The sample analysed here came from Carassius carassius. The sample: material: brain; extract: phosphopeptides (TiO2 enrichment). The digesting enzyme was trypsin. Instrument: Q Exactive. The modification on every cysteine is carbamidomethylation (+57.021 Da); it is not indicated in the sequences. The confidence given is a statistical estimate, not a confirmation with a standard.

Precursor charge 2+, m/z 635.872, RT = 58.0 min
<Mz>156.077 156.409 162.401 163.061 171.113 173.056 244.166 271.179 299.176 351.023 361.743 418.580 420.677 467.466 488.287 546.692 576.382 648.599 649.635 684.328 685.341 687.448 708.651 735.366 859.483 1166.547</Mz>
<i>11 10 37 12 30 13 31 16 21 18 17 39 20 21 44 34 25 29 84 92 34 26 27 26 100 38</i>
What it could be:
1) GIAGLGDVAEIKK (high)
Formula: C56H99N15O18; Theoretical neutral mass: 1269.7293 Da; Backbone bonds with an ion: 4 of 12; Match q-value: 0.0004; Order not shown by the fragments: G1-I2, A3-G4, G6-D7, V8-K13
Fragment matches:
m/z 687.448: y(6)
m/z 859.483: y(8)
m/z 171.113: b(2)
m/z 299.176: b(4)
m/z 271.179: a(4)